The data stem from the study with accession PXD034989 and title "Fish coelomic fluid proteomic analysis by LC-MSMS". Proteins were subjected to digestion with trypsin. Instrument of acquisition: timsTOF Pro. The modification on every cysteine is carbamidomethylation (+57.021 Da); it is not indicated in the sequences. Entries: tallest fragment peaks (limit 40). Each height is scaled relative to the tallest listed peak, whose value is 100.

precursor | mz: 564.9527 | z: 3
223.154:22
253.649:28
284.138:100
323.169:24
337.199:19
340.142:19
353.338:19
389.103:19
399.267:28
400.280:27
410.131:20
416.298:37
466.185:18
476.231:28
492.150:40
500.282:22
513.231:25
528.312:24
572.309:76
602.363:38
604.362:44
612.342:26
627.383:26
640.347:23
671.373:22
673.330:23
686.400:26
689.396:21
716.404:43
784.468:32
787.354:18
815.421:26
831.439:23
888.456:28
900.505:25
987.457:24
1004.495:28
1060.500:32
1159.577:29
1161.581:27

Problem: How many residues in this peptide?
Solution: Residues: 15.

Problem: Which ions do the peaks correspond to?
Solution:
- y(3) +IKR, 416.298
- y(5) +AD, 602.363
- y(6) +N, 716.404
- y(7) +D, 831.439
- y(8) +G, 888.456
- y(10) +GD, 1060.500
- y(11) +V, 1159.577
- y(12)^2 +W, 673.330
- y(3)-NH3, 399.267
- a(2), 223.154

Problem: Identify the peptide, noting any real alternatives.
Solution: HLPWVGDGDNADIKR
Chance of being right: 99%

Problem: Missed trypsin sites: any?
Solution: Missed after K14; count 1.

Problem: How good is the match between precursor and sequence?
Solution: The computed m/z is 564.9533; the error is therefore -1.0 ppm.

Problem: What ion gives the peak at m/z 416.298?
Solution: It is y(3) at m/z 416.298: the last 3 residues (IKR), charge 1+.

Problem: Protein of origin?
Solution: LOW QUALITY PROTEIN: hepatocyte growth factor-like protein (LOC109092336, A0A9Q9WFM5, Cyprinus carpio), residues 81 to 95 (other genes whose proteins hold it: 23).